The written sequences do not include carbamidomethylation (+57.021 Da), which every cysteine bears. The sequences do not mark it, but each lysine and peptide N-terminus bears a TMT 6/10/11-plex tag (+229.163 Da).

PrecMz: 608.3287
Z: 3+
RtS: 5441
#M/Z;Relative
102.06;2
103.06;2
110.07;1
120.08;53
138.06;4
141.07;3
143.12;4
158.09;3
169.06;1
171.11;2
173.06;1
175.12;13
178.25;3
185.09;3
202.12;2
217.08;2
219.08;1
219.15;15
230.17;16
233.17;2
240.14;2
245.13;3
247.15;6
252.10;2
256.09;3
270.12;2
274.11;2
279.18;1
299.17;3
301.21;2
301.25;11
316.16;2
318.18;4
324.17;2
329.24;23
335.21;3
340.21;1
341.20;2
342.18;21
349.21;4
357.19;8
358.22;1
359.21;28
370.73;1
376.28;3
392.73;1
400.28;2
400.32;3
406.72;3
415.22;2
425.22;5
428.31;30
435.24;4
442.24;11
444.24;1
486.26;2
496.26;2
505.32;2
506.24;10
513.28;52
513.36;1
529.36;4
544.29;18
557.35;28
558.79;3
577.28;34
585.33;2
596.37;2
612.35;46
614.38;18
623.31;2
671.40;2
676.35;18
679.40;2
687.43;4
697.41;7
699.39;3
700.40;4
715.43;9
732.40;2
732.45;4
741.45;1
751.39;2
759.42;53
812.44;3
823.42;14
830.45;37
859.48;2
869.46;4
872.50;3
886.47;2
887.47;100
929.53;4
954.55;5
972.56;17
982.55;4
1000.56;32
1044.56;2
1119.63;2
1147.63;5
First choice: VVEGTN(+0.98)GLFVAM(+15.99)PSR (near certain, 99%)
Modified residues: deamidation on N6 and oxidation on M12
Formula: C77[13C]4H132N19[15N]O25S
Monoisotopic mass: 1821.9498 Da
Precursor error: +7.9 ppm
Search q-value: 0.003
Source protein: Putative septation protein SpoVG (spoVG, B8FY54)
Species: Desulfitobacterium hafniense
Observed mass: 1821.964 Da
Order taken from the database: P13-S14
Ion assignments: 175.12 y1, 359.21 y3, 506.24 y4, 577.28 y5, 676.35 y6, 823.42 y7, 329.24 b1, 428.31 b2, 557.35 b3, 614.38 b4, 715.43 b5, 830.45 b6, 887.47 b7, 1000.56 b8, 1147.63 b9, 158.09 y1-NH3, 245.13 y2-NH3, 341.20 y3-H2O, 342.18 y3-NH3, 442.24 y4-CH4SO, 513.28 y5-CH4SO, 612.35 y6-CH4SO, 759.42 y7-CH4SO, 872.50 y8-CH4SO, 929.53 y9-CH4SO, 1044.56 y10-CH4SO, 596.37 b4-H2O, 697.41 b5-H2O, 812.44 b6-H2O, 869.46 b7-H2O, 982.55 b8-H2O, 301.25 a1, 400.32 a2, 529.36 a3, 687.43 a5, 859.48 a7, 972.56 a8, 1119.63 a9, 143.12 int(GL-CO), 171.11 int(GL), 173.06 int(N(+0.98)G), 185.09 int(PS), 217.08 int(TN(+0.98)), 219.08 int(AM(+15.99)), 219.15 int(FV-CO), 247.15 int(FV), 256.09 int(GTN(+0.98)-H2O), 274.11 int(GTN(+0.98)), 318.18 int(GLF), 102.06 immonium E, 120.08 immonium F, 230.17 tag ion

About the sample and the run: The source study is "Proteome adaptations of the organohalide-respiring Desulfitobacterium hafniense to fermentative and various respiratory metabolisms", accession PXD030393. The biological source of the sample is Desulfitobacterium hafniense DCB-2. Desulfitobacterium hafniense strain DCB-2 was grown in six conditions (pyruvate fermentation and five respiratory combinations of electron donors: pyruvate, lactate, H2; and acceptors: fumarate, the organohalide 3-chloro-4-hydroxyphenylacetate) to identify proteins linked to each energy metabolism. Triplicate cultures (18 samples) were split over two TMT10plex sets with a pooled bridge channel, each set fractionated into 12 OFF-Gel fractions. Experimental condition: strain: DCB-2; material: cells; extract: OFF-Gel peptide fraction; fraction: 01. The proteins had been digested by trypsin. For these measurements the instrument was Orbitrap Fusion Lumos and fragmentation was done by HCD.